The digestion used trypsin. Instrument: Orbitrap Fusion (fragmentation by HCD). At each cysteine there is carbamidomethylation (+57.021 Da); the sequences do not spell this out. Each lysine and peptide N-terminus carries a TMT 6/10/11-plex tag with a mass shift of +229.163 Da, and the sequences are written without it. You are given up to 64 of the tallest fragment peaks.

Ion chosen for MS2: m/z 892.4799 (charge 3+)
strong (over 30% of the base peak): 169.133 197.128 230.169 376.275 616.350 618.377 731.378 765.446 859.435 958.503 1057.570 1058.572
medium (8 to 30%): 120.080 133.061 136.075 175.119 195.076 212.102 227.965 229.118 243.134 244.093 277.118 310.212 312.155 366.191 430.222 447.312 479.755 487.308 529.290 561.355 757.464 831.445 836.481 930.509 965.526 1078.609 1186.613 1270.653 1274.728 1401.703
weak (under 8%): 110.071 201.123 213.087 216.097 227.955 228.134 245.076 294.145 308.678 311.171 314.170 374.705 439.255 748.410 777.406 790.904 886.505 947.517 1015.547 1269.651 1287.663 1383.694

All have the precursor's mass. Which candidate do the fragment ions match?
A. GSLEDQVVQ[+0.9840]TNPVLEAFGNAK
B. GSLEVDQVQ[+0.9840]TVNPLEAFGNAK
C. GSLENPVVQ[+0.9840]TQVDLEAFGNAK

Result: A, GSLEDQVVQ[+0.9840]TNPVLEAFGNAK.

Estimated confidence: confident, 99%
Peak annotations: 120.08 -> imm(F) | 169.13 -> int PV-CO | 197.13 -> int PV | 201.12 -> int SL | 212.10 -> int NP | 216.10 -> int TN | 228.13 -> int QV | 229.12 -> int VQ[+0.9840] | 230.17 -> tag ion | 243.13 -> int LE | 244.09 -> int DQ | 245.08 -> int ED | 310.21 -> int PVL | 311.17 -> int NPV | 314.17 -> int LEA | 376.28 -> y1 | 439.26 -> int PVLE | 447.31 -> y2 | 487.31 -> b3 | 561.36 -> y3 | 616.35 -> b4 | 618.38 -> y4 | 731.38 -> b5 | 765.45 -> y5 | 831.45 -> a6 | 836.48 -> y6 | 859.44 -> b6 | 930.51 -> a7 | 947.52 -> y7-H2O | 958.50 -> b7 | 965.53 -> y7 | 1057.57 -> b8 | 1058.57 -> b8 isotope | 1078.61 -> y8 | 1186.61 -> b9 | 1269.65 -> b10-H2O | 1270.65 -> b10-H2O isotope | 1274.73 -> y10 | 1287.66 -> b10 | 1383.69 -> b11-H2O | 1401.70 -> b11